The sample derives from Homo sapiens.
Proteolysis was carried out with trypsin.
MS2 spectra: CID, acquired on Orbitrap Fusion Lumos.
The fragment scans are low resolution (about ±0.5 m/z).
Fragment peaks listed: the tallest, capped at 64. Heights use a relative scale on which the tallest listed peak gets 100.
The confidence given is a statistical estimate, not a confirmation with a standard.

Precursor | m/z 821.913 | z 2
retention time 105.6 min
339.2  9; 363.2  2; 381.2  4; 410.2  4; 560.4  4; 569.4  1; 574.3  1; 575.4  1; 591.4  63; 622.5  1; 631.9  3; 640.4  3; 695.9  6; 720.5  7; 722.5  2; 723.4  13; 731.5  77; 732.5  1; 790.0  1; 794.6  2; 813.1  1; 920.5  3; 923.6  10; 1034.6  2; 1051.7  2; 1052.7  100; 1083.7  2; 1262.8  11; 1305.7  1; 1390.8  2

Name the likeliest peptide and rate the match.
- [TMT6plex]-NSEYVTEPIQAY (99%)

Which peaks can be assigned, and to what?
| m/z | ion |
|---|---|
| 381.2 | y3 |
| 560.4 | b3 |
| 574.3 | y5-NH3 |
| 591.4 | y5 |
| 720.5 | y6 |
| 723.4 | b4 |
| 794.6 | a5 |
| 920.5 | y8 |
| 923.6 | b6 |
| 1034.6 | b7-H2O |
| 1052.7 | b7 |
| 1083.7 | y9 |
| 1262.8 | b9 |
| 1390.8 | b10 |